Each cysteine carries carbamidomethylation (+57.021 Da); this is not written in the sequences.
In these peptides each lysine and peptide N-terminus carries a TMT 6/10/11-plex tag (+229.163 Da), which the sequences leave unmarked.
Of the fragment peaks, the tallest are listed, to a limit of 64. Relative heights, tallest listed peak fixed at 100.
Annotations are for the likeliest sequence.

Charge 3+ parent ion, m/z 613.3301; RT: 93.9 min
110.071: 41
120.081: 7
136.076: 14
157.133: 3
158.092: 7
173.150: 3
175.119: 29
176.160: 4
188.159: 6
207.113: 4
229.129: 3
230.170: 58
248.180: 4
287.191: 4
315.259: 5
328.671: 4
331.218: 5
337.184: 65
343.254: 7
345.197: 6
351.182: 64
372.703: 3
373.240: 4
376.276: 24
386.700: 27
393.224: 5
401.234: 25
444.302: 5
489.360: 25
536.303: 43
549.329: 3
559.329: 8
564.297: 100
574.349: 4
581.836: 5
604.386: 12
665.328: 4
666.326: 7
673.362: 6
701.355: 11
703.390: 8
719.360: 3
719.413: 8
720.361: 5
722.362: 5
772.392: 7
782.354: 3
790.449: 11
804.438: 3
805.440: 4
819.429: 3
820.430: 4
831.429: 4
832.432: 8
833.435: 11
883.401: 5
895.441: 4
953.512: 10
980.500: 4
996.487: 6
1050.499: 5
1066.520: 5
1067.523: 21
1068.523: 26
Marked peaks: immonium H = 110.071 | immonium Y = 136.076 | cleaved tag = 230.170 | b1 = 287.191 | b4++ = 351.182 | a2 = 373.240 | y1 = 376.276 | b5++ = 386.700 | b2 = 401.234 | y2 = 489.360 | a3 = 536.303 | b3 = 564.297 | y3 = 604.386 | a4 = 673.362 | b4 = 701.355 | y4 = 719.413 | b5 = 772.392 | y5 = 790.449 | y6 = 953.512
Match: GNYHAIYADDLK
Confidence: high
Mods: only the fixed ones
Molecular formula: C78[13C]8H130N18[15N]2O24
Calculated monoisotopic mass: 1836.9776 Da
Bonds covered: 11 of 11
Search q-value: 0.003
Source protein: Protein S100 (S100A8, C3S7K5)
Residues: 24-35
Neutral mass: 1836.968 Da
Residues whose order the peaks leave open: none

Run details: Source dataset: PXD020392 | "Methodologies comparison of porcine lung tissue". Species: Sus scrofa domesticus. Sample details: material: lung tissue; tmt mix: control and hydrogen sulfide inhalation lung samples; fraction: fraction 4. Protein digestion was performed with trypsin. Setup: Orbitrap Fusion Lumos, HCD.